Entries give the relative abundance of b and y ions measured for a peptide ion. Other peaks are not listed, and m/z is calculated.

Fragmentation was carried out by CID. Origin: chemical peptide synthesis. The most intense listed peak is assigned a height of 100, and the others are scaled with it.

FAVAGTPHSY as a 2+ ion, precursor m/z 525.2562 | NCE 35
219.113 [56] = b2
269.113 [3] = y2
318.181 [59] = b3
366.669 [1] = y7^2
389.218 [55] = b4
391.203 [2] = b8^2
406.172 [4] = y3
416.203 [43] = y8^2
434.719 [5] = b9^2
446.240 [17] = b5
451.722 [11] = y9^2
503.225 [58] = y4
547.287 [10] = b6
604.273 [22] = y5
644.340 [7] = b7
661.294 [100] = y6
732.331 [93] = y7
781.399 [2] = b8
831.400 [66] = y8
902.437 [4] = y9

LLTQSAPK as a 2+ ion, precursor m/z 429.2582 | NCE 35
227.175 [26] = b2
244.166 [10] = y2
315.203 [4] = y3
316.174 [4] = y6^2
328.223 [4] = b3
372.716 [1] = y7^2
402.235 [6] = y4
456.282 [1] = b4
530.293 [6] = y5
543.314 [2] = b5
614.351 [6] = b6
631.341 [100] = y6
744.425 [4] = y7

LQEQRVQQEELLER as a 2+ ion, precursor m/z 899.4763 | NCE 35
304.162 [3] = y2
371.193 [1] = b3
417.246 [5] = y3
499.251 [3] = b4
505.773 [1] = b8^2
530.330 [37] = y4
570.294 [3] = b9^2
634.815 [5] = b10^2
650.354 [4] = y10^2
655.352 [14] = b5
659.372 [32] = y5
691.357 [1] = b11^2
714.384 [100] = y11^2
754.421 [8] = b6
778.905 [6] = y12^2
788.415 [11] = y6
812.420 [1] = b13^2
842.934 [4] = y13^2
882.479 [33] = b7
916.473 [12] = y7
1010.538 [10] = b8
1044.532 [17] = y8
1139.580 [32] = b9
1143.600 [32] = y9
1268.623 [40] = b10
1381.707 [13] = b11
1494.791 [11] = b12
1623.834 [48] = b13

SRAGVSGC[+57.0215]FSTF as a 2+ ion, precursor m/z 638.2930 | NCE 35
244.140 [6] = b2
267.134 [58] = y2
354.166 [8] = y3
372.199 [2] = b4
461.714 [8] = b9^2
471.267 [40] = b5
501.234 [11] = y4
505.230 [47] = b10^2
555.753 [100] = b11^2
558.299 [19] = b6
615.321 [11] = b7
661.265 [4] = y5
718.286 [6] = y6
775.352 [21] = b8
805.319 [23] = y7
922.420 [43] = b9
1009.452 [40] = b10
1032.446 [9] = y10
1110.500 [11] = b11

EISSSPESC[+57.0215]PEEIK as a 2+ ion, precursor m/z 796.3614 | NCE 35
243.134 [1] = b2
260.197 [3] = y2
330.166 [3] = b3
389.239 [2] = y3
504.230 [7] = b5
544.750 [14] = y9^2
588.266 [7] = y10^2
615.335 [25] = y5
631.782 [3] = y11^2
675.298 [26] = y12^2
730.325 [2] = b7
731.840 [1] = y13^2
775.365 [11] = y6
817.357 [1] = b8
862.398 [15] = y7
977.388 [8] = b9
1088.493 [100] = y9
1175.525 [13] = y10
1203.483 [2] = b11
1262.557 [7] = y11
1332.526 [5] = b12
1349.589 [7] = y12
1445.610 [5] = b13

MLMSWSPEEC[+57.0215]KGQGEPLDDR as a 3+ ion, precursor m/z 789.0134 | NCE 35
245.132 [6] = b2
290.146 [5] = y2
372.680 [2] = y6^2
376.172 [5] = b3
405.173 [3] = y3
463.204 [5] = b4
465.220 [2] = y8^2
493.731 [4] = y9^2
518.257 [6] = y4
557.778 [6] = y10^2
615.310 [19] = y5
637.793 [7] = y11^2
649.284 [10] = b5
690.293 [7] = b11^2
702.315 [16] = y12^2
718.804 [16] = b12^2
736.316 [19] = b6
744.352 [13] = y6
766.836 [34] = y13^2
782.833 [5] = b13^2
801.374 [10] = y7
811.344 [4] = b14^2
815.362 [64] = y14^2
833.368 [2] = b7
858.878 [100] = y15^2
875.865 [8] = b15^2
924.392 [2] = b16^2
929.432 [5] = y8
951.918 [56] = y16^2
962.411 [2] = b8
980.934 [2] = b17^2
986.454 [12] = y9
995.434 [72] = y17^2
1038.447 [9] = b18^2
1060.954 [99] = y18^2
1091.454 [4] = b9
1095.961 [5] = b19^2
1117.496 [13] = y19^2
1251.484 [1] = b10

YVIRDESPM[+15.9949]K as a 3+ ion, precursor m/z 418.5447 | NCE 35
263.139 [8] = b2
391.201 [2] = y3
439.705 [3] = y7^2
478.233 [1] = y4
496.247 [100] = y8^2
545.782 [9] = y9^2

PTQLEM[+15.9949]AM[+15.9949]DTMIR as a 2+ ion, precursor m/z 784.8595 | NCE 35
288.203 [14] = y2
327.166 [33] = b3
419.243 [19] = y3
427.199 [10] = y7^2
440.250 [29] = b4
500.717 [10] = y8^2
520.291 [71] = y4
569.293 [38] = b5
635.318 [43] = y5
685.809 [33] = y11^2
716.328 [14] = b6
736.333 [33] = y12^2
853.391 [43] = y7
934.401 [10] = b8
1000.426 [90] = y8
1049.428 [38] = b9
1129.469 [100] = y9
1150.475 [10] = b10
1242.553 [62] = y10
1281.516 [10] = b11
1370.611 [14] = y11
1394.600 [33] = b12

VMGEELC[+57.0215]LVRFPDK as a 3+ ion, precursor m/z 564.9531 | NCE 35
231.116 [4] = b2
546.223 [8] = b5
574.318 [1] = y9^2
638.840 [2] = y10^2
703.361 [1] = y11^2
731.872 [100] = y12^2
797.392 [15] = y13^2

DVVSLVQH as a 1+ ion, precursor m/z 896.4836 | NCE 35
284.135 [12] = y2
314.171 [6] = b3
383.204 [44] = y3
401.203 [6] = b4
496.288 [100] = y4
514.287 [36] = b5
583.320 [34] = y5
613.356 [57] = b6
682.388 [18] = y6
741.414 [14] = b7
781.457 [16] = y7

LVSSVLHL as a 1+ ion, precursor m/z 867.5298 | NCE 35
269.161 [18] = y2
382.245 [15] = y3
387.224 [6] = b4
481.313 [4] = y4
486.292 [5] = b5
568.345 [7] = y5
599.376 [10] = b6
655.377 [23] = y6
736.435 [100] = b7
754.446 [26] = y7

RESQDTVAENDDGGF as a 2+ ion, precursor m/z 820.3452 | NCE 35
280.129 [2] = y3
286.151 [3] = b2
373.183 [3] = b3
395.156 [7] = y4
501.242 [13] = b4
508.736 [1] = b9^2
510.183 [10] = y5
565.757 [4] = b10^2
616.269 [33] = b5
623.271 [5] = b11^2
624.226 [65] = y6
680.784 [6] = b12^2
709.295 [14] = b13^2
717.316 [48] = b6
737.806 [53] = b14^2
753.269 [61] = y7
887.422 [82] = b8
923.374 [24] = y9
1016.464 [100] = b9
1024.422 [14] = y10
1130.507 [28] = b10
1139.449 [8] = y11
1245.534 [17] = b11
1267.507 [1] = y12
1354.539 [7] = y13
1360.561 [10] = b12
1417.583 [2] = b13
1474.604 [1] = b14

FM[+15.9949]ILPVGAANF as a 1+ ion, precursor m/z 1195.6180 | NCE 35
408.195 [3] = b3
479.225 [2] = y5
521.279 [5] = b4
618.332 [2] = b5
675.346 [100] = y7
717.400 [21] = b6
774.422 [5] = b7
788.430 [19] = y8
845.459 [18] = b8
901.514 [4] = y9
916.496 [27] = b9
1030.539 [22] = b10

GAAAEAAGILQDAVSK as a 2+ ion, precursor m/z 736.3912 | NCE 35
234.145 [10] = y2
271.140 [4] = b4
333.213 [10] = y3
400.183 [8] = b5
404.250 [7] = y4
471.220 [14] = b6
501.285 [3] = y10^2
519.277 [26] = y5
536.803 [1] = y11^2
542.257 [41] = b7
599.278 [15] = b8
601.325 [1] = y12^2
636.843 [8] = y13^2
647.336 [54] = y6
672.362 [9] = y14^2
707.880 [11] = y15^2
712.362 [54] = b9
760.420 [82] = y7
825.446 [40] = b10
873.504 [22] = y8
930.525 [100] = y9
953.505 [16] = b11
1001.563 [38] = y10
1068.532 [10] = b12
1072.600 [29] = y11
1139.569 [13] = b13
1201.642 [6] = y12
1238.638 [39] = b14
1325.670 [9] = b15